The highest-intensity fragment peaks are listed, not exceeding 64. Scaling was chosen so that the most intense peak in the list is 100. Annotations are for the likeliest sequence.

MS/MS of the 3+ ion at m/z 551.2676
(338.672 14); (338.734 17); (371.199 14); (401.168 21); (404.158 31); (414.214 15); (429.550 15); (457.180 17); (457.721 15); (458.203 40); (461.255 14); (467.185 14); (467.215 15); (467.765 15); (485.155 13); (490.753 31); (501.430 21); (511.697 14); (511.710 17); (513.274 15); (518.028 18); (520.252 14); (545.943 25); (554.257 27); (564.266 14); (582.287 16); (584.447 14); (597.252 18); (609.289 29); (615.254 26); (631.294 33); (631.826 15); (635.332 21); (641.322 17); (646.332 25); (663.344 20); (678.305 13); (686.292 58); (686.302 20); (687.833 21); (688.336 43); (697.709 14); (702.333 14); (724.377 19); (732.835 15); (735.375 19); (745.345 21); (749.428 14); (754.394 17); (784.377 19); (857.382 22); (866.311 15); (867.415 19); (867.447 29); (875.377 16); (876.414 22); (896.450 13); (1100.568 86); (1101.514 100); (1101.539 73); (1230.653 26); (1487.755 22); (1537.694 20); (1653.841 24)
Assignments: 867.447 y6+, 404.158 b3+ +C[Carbamidomethyl]KD, 615.254 b5+ +PN, 686.292 b6+ +A, 735.375 y5-H2O+, 597.252 b5-H2O+
Putative peptide: C[Carbamidomethyl]KDPNAVNEWYKK (90%)
Mods: carbamidomethylation on C1
Precursor error: -0.9 ppm
Explained intensity: 12%
Bonds covered: 4 of 12
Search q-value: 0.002

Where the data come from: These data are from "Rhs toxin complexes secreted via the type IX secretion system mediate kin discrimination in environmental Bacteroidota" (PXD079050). Derived from Chryseobacterium nematophagum. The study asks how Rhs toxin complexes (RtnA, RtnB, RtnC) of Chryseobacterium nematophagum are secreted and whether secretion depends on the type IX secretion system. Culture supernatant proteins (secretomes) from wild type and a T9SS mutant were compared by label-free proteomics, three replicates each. Sample details: material: culture supernatant (secreted proteins); time: overnight culture; extract: TCA precipitation. The enzyme used for digestion was trypsin. MS instrument: timsTOF HT.